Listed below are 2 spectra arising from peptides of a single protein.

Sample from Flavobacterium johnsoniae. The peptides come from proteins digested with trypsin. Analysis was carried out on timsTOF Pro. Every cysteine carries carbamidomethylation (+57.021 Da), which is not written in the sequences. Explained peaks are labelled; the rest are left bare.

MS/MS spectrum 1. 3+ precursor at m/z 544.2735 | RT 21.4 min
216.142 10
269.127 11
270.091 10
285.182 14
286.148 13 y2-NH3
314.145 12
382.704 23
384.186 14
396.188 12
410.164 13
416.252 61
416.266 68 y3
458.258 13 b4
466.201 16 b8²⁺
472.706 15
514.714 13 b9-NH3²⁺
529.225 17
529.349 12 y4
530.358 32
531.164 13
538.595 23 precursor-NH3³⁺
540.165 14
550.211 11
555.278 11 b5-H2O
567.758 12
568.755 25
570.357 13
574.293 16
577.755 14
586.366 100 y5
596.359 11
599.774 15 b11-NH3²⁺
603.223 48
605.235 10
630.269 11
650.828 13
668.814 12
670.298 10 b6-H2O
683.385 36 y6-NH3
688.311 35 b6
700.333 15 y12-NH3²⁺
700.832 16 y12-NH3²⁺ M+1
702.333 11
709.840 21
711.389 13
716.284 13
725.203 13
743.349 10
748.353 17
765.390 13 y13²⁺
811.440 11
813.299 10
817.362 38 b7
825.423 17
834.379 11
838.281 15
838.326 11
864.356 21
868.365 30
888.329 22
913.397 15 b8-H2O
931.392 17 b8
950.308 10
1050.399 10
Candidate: TIKDDDENNGLIQR
Probability correct: 0.99

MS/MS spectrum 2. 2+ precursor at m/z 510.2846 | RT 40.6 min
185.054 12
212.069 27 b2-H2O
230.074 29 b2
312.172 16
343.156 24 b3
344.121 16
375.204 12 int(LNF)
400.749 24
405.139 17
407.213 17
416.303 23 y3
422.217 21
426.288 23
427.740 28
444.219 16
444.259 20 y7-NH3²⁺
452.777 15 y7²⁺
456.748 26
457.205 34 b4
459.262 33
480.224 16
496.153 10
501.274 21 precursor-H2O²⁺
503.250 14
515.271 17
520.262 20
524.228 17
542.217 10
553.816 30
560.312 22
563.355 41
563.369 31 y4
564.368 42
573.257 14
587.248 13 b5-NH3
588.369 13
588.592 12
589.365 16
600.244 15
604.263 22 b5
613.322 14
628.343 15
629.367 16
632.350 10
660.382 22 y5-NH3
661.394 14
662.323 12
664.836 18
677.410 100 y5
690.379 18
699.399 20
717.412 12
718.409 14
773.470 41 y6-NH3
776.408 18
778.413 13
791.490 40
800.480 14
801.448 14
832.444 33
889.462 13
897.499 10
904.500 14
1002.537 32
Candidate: DNLNFLKR
Probability correct: 0.99

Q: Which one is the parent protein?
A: Magnesium transport protein CorA (corA, A0A1M5M5I4).

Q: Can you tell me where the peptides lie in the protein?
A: DNLNFLKR (217-224), TIKDDDENNGLIQR (238-251).

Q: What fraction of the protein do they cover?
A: 6%, that is 22 of 357 residues.